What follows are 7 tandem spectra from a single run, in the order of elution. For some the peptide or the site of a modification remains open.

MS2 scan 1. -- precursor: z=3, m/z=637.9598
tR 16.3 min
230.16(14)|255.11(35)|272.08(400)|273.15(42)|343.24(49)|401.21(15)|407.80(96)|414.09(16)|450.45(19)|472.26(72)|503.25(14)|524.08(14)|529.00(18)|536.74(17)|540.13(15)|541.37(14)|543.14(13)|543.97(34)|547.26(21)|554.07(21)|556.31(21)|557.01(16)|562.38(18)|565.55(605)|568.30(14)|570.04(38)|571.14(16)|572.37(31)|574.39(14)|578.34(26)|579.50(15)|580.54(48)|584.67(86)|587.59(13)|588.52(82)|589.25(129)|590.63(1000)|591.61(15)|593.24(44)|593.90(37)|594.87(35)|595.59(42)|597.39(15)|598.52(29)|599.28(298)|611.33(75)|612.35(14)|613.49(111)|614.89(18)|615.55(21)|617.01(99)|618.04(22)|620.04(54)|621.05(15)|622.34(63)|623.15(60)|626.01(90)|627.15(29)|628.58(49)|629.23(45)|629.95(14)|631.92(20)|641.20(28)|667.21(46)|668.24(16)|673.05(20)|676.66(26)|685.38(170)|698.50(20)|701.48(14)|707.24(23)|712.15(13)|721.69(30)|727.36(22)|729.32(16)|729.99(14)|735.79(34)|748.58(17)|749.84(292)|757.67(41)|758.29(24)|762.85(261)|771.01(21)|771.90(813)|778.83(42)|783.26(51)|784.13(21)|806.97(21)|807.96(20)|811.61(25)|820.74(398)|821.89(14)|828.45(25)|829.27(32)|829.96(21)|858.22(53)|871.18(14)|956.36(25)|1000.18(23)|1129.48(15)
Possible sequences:
1) (tmt)-LGTS(ph)DGEEERQEPR [toss-up, 60%]
2) (tmt)-LGT(ph)SDGEEERQEPR [long shot, 35%]
The doubt is over which residue is modified.
Source protein: tRNA methyltransferase 10 homolog A (Trmt10a, Q8C1Z8)
Measured neutral mass: 1910.858 Da
Ions assigned (first sequence): [(771.90, "b12-H3PO4(2+)"), (565.55, "y9(2+) or b9-H3PO4(2+)"), (272.08, "y2"), (820.74, "b12(2+) or b13-H3PO4(2+)"), (685.38, "y5"), (407.80, "y6(2+)"), (783.26, "b5"), (255.11, "y2-NH3"), (707.24, "b11-H3PO4(2+)"), (784.13, "b5+i")]

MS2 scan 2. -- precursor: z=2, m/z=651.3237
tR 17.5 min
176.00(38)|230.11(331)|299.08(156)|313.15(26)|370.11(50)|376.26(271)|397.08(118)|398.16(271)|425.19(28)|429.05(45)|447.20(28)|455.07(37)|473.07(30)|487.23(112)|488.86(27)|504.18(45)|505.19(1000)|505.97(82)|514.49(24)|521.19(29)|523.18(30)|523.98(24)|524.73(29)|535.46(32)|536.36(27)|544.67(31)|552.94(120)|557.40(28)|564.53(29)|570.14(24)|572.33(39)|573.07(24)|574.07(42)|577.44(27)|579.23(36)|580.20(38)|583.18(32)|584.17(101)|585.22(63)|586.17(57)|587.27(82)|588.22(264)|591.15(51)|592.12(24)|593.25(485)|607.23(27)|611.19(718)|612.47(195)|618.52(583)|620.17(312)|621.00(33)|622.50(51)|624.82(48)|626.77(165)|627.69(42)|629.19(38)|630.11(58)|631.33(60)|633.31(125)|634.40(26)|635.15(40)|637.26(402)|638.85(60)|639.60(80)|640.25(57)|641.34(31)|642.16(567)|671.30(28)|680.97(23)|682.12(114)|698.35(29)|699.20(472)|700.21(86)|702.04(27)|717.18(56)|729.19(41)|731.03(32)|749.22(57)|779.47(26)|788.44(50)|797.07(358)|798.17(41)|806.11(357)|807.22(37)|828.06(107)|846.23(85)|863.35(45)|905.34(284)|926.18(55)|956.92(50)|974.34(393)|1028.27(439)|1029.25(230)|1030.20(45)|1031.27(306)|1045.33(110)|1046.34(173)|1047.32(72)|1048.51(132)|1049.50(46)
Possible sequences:
1) (tmt)-S(ph)VGEDEK(tmt) [near certain, 99%]
Mods: a TMT 6/10/11-plex tag on the N-terminus, phosphorylation on S1 and a TMT 6/10/11-plex tag on K7
Monoisotopic mass: 1300.6318 Da
Source protein: SH3 and multiple ankyrin repeat domains protein 3 (Shank3, Q4ACU6)
Measured neutral mass: 1300.633 Da
Ions assigned: [(505.19, "y2"), (642.16, "prec-H2O(2+)"), (699.20, "b5-H3PO4"), (797.07, "b5"), (806.11, "y5"), (620.17, "y3"), (905.34, "y6"), (376.26, "y1"), (398.16, "b2-H3PO4"), (552.94, "b3"), (397.08, "b1"), (682.12, "b4"), (487.23, "y2-H2O"), (584.17, "b4-H3PO4"), (700.21, "b5-H3PO4+i"), (749.22, "y4"), (926.18, "b6"), (798.17, "b5+i"), (455.07, "b3-H3PO4"), (807.22, "y5+i"), (621.00, "y3+i")]

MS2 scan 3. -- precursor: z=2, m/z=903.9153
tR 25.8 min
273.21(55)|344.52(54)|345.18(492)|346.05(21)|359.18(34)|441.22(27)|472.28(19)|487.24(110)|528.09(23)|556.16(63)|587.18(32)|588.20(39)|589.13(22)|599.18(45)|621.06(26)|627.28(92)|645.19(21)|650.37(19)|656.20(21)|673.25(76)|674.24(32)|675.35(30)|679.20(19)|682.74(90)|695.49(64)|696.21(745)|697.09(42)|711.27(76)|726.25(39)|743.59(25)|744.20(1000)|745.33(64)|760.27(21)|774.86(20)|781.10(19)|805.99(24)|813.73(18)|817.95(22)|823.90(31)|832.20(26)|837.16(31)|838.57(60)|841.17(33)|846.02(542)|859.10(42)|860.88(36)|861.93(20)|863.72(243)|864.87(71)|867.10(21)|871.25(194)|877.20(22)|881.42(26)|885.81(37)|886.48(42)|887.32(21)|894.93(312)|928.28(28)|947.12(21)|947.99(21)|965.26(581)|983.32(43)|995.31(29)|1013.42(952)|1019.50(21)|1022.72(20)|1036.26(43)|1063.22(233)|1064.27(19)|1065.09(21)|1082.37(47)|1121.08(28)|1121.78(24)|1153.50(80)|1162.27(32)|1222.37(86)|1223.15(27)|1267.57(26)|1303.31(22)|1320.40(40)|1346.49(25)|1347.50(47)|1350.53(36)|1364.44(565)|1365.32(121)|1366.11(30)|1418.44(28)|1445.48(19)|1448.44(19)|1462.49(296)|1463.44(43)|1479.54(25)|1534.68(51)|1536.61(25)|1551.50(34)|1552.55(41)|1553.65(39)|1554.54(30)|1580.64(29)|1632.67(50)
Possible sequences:
1) (tmt)-DPNAS(ph)PGDAGEQAIR [near certain, 99%]
Mods: a TMT 6/10/11-plex tag on the N-terminus and phosphorylation on S5
Monoisotopic mass: 1805.8148 Da
Source protein: Vinculin (Vcl, Q64727)
Measured neutral mass: 1805.816 Da
Ions assigned: [(744.20, "y7"), (1013.42, "y10"), (696.21, "b5-H3PO4"), (965.26, "b8-H3PO4"), (1364.44, "y14-H3PO4"), (345.18, "b1"), (894.93, "prec-H2O(2+)"), (1462.49, "y14"), (1063.22, "b8"), (487.24, "y4"), (627.28, "b4"), (682.74, "y14-H3PO4(2+)"), (1222.37, "b11-H3PO4"), (1153.50, "y12-H3PO4"), (673.25, "y6"), (745.33, "y7+i"), (556.16, "b3"), (1534.68, "b14-H3PO4"), (1632.67, "b14"), (1347.50, "y13-H2O"), (1082.37, "y11-H3PO4"), (1463.44, "y14+i"), (1036.26, "b9-H3PO4"), (697.09, "b5-H3PO4+i"), (1320.40, "b11"), (726.25, "y7-H2O"), (1350.53, "b12-H3PO4"), (359.18, "y3"), (674.24, "y6+i"), (995.31, "y10-H2O"), (1267.57, "y13-H3PO4"), (528.09, "a3"), (1303.31, "b11-NH3"), (656.20, "y6-NH3"), (1064.27, "b8+i"), (1448.44, "b12")]

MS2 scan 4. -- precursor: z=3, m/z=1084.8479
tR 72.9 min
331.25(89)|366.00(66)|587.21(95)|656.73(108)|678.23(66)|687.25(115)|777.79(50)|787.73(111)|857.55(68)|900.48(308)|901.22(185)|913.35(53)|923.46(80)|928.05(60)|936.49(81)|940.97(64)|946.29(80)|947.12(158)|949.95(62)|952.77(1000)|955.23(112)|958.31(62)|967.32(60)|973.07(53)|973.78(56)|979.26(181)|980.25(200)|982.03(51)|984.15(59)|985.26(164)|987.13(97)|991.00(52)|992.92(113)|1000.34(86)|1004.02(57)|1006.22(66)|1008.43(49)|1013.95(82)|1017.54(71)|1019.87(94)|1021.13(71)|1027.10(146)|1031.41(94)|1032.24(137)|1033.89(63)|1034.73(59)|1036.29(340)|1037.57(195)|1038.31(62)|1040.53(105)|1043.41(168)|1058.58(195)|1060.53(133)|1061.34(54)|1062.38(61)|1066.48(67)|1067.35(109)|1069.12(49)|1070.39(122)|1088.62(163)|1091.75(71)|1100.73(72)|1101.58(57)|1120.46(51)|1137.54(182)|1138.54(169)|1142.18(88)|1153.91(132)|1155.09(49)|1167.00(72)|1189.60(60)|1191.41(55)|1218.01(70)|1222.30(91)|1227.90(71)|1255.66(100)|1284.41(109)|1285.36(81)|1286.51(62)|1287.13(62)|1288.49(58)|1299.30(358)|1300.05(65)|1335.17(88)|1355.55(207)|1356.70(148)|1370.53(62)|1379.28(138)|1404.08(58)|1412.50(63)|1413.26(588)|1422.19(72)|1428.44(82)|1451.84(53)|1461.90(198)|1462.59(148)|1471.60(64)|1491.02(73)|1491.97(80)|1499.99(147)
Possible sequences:
1) (ac)-AADVSVTHRPPLS(ph)PEAEAEAETPETVDRR [very likely, 85%]
2) (ac)-AADVSVTHRPPLSPEAEAEAET(ph)PETVDRR [long shot, 10%]
The doubt is over which residue is modified.
Mods: acetylation on the N-terminus and phosphorylation on S13
Monoisotopic mass: 3251.5096 Da
Source protein: Ribonucleoprotein PTB-binding 1 (Raver1, Q9CW46)
Measured neutral mass: 3251.522 Da
Ions assigned (first sequence): [(900.48, "y16(2+)"), (1461.90, "b27(2+)"), (1058.58, "b10-H2O"), (1137.54, "y20(2+)"), (985.26, "y26(3+)"), (1027.10, "b20-H3PO4(2+) or b28(3+)"), (787.73, "y14(2+)"), (1284.41, "y22(2+)"), (1040.53, "y18(2+) or b19(2+)"), (587.21, "b11(2+) or y10(2+)"), (331.25, "y2"), (1142.18, "b22-H3PO4(2+)"), (1491.02, "b28-H3PO4(2+)"), (1091.75, "b21-H3PO4(2+)"), (984.15, "y17(2+)"), (1404.08, "b26(2+)")]

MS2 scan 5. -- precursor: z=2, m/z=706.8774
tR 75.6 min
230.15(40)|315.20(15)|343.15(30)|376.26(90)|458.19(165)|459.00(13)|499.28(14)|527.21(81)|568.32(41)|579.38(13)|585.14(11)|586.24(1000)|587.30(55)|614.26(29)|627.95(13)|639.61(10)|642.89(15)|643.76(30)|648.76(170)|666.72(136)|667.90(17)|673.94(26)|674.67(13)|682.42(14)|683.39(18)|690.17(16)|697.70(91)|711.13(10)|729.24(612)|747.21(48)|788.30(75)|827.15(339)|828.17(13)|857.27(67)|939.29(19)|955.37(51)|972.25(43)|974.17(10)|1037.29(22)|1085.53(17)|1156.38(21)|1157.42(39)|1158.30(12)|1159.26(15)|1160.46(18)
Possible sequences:
1) (tmt)-LDS(ph)SDPLK(tmt) [very likely, 85%]
2) (tmt)-LDSS(ph)DPLK(tmt) [long shot, 10%]
The doubt is over which residue is modified.
Mods: a TMT 6/10/11-plex tag on the N-terminus, phosphorylation on S3 and a TMT 6/10/11-plex tag on K8
Monoisotopic mass: 1411.7366 Da
Source protein: Epidermal growth factor receptor substrate 15 (Eps15, P42567)
Measured neutral mass: 1411.740 Da
Ions assigned (first sequence): [(586.24, "y3"), (729.24, "b5-H3PO4"), (827.15, "b5"), (458.19, "b2"), (697.70, "prec-H2O(2+)"), (376.26, "y1"), (527.21, "b3-H3PO4"), (788.30, "y5"), (857.27, "y6-H3PO4"), (587.30, "y3+i"), (955.37, "y6"), (972.25, "y7-H3PO4"), (568.32, "y3-H2O"), (343.15, "b1"), (614.26, "b4-H3PO4"), (1037.29, "b7"), (939.29, "b7-H3PO4"), (459.00, "b2+i"), (828.17, "b5+i")]

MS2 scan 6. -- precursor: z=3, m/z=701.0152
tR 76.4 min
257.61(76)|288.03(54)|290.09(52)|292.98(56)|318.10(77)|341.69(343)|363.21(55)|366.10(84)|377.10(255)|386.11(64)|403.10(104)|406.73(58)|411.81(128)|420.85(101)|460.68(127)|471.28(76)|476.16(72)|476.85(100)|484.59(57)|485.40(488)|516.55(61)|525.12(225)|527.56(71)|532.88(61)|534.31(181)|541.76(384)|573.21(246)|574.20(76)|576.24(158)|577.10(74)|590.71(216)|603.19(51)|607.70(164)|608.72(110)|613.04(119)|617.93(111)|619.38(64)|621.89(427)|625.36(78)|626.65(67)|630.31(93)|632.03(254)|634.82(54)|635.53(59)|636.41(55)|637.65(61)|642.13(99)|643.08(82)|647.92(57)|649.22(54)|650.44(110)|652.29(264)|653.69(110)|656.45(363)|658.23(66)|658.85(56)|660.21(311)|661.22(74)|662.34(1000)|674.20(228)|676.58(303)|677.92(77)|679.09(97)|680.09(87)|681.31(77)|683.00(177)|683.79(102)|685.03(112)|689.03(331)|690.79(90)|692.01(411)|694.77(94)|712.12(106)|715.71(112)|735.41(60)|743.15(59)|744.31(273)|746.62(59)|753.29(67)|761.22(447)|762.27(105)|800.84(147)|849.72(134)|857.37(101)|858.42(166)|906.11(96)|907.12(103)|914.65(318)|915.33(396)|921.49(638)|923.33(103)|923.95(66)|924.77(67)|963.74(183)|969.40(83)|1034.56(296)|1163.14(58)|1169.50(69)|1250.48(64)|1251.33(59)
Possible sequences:
1) (tmt)-RQVS(ph)ASELC(cam)TSGILDR [very likely, 95%]
Mods: a TMT 6/10/11-plex tag on the N-terminus, phosphorylation on S4 and carbamidomethylation on C9
Monoisotopic mass: 2100.0238 Da
Source protein: Epiplakin (Eppk1, Q8R0W0)
Measured neutral mass: 2100.024 Da
Ions assigned: [(921.49, "y8"), (485.40, "b7-H3PO4(2+)"), (761.22, "y7"), (621.89, "b9-H3PO4(2+)"), (915.33, "b15-H3PO4(2+)"), (541.76, "b8-H3PO4(2+)"), (341.69, "b4-H3PO4(2+)"), (660.21, "y6"), (1034.56, "y9"), (744.31, "b12-H3PO4(2+) or y7-NH3"), (377.10, "b5-H3PO4(2+)"), (573.21, "y5"), (590.71, "b8(2+)"), (963.74, "b15(2+)"), (534.31, "b7(2+)"), (858.42, "y15(2+)"), (800.84, "b13-H3PO4(2+)"), (715.71, "b11-H3PO4(2+)"), (403.10, "y3"), (857.37, "b14-H3PO4(2+)"), (420.85, "b6-H3PO4(2+)"), (969.40, "b7-H3PO4"), (574.20, "y5+i"), (257.61, "b2(2+)"), (753.29, "b5-H3PO4"), (1250.48, "y11"), (1251.33, "y11+i"), (290.09, "y2")]

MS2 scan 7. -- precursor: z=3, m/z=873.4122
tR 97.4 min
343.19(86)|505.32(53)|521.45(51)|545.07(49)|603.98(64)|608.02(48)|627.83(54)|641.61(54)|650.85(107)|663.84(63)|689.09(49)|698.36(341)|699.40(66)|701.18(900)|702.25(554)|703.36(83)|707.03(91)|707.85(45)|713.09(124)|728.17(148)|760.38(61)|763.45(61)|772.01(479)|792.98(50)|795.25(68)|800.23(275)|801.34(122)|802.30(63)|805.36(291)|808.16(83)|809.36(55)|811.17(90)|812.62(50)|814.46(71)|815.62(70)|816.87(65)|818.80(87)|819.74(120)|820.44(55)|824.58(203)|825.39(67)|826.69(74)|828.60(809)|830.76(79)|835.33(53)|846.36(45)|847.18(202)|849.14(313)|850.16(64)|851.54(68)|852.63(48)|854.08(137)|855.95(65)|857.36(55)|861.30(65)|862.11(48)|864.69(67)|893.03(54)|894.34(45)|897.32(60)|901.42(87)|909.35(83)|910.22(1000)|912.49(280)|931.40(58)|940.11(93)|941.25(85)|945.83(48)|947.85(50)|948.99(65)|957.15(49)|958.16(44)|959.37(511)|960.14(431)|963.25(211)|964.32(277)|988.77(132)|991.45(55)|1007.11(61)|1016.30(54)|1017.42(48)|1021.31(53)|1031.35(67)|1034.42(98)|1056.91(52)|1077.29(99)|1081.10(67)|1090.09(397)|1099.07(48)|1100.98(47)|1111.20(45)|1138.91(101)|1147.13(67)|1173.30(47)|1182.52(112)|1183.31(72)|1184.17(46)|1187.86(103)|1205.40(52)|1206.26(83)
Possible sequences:
1) (tmt)-QNS(ph)ATESADSIEIYVPEAQTR [toss-up, 55%]
2) (tmt)-QNSAT(ph)ESADSIEIYVPEAQTR [long shot, 10%]
3) (tmt)-QNSATES(ph)ADSIEIYVPEAQTR [long shot, 10%]
4) (tmt)-QNSATESADS(ph)IEIYVPEAQTR [long shot, 5%]
The doubt is over which residue is modified.
Source protein: Disks large-associated protein 4 (Dlgap4, B1AZP2)
Measured neutral mass: 2617.215 Da
Ions assigned (first sequence): [(910.22, "b14(2+) or b15-H3PO4(2+)"), (701.18, "y6"), (828.60, "b13(2+)"), (959.37, "b15(2+)"), (772.01, "b12(2+)"), (698.36, "b11-H2O(2+)"), (800.23, "y7"), (963.25, "y8"), (713.09, "b5-H3PO4"), (801.34, "y7+i"), (650.85, "b10(2+) or y11-H2O(2+)"), (940.11, "b6"), (707.03, "b11(2+)"), (811.17, "b5"), (1205.40, "y10")]

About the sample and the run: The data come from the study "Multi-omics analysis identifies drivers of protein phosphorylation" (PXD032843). Taxon: Mus musculus. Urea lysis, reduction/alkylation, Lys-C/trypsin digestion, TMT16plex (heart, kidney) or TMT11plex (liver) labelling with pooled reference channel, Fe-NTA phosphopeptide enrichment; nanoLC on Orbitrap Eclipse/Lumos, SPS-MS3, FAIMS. The sample: strain: Collaborative Cross strains (mixed in multiplex); material: liver; treatment: fasted 6 hours; extract: Fe-NTA phosphopeptide enrichment; multiplexed samples: male and female mice of 58 Collaborative Cross strains plus pooled reference. The digestion used trypsin. Fragmentation was carried out by CID. Fragments were measured at unit resolution, so match them within 0.5 m/z.